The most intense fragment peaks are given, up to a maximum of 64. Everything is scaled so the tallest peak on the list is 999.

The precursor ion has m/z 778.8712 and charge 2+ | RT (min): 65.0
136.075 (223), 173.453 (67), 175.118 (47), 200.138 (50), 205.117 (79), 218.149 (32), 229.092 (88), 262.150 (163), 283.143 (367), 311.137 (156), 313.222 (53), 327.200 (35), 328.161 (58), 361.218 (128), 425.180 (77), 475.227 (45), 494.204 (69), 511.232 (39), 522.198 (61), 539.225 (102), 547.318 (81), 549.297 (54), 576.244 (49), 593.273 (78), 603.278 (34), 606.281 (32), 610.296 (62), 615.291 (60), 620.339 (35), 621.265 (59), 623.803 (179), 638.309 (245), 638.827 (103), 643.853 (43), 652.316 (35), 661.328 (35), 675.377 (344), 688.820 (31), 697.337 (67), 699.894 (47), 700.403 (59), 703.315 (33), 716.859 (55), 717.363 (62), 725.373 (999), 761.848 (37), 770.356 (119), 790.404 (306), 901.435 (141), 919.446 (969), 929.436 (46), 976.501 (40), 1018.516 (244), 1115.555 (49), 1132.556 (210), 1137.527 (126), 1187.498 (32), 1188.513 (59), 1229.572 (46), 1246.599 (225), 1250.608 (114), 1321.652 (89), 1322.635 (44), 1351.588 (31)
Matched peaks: 175.118 [y1], 262.150 [y2], 361.218 [y3], 547.318 [y4], 675.377 [y6], 790.404 [y7], 919.446 [y8], 1018.516 [y9], 1132.556 [y10], 1246.599 [y11], 623.803 [y11^2], 697.337 [y12^2], 311.137 [b2], 425.180 [b3], 539.225 [b4], 901.435 [y8-H2O], 1229.572 [y11-NH3], 615.291 [y11-NH3^2], 688.820 [y12-NH3^2], 522.198 [b4-NH3], 621.265 [b5-NH3], 283.143 [a2], 511.232 [a4], 770.356 [precursor-NH3^2], 229.092 [NN internal], 328.161 [NNV internal], 475.227 [FNNV internal], 136.075 [imm(Y)]
First choice: YFNNVEDGAK(cm)VSR (moderate, 75%)
Precursor neutral mass: 1555.728 Da

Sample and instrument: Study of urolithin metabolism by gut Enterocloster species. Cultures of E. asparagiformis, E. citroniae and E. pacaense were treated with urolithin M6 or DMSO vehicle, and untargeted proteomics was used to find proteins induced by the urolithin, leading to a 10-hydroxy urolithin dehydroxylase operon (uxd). Experimental condition: material: cell lysate; treatment: vehicle (DMSO); time: 4 h. Proteolysis: trypsin. The data come from Orbitrap Fusion.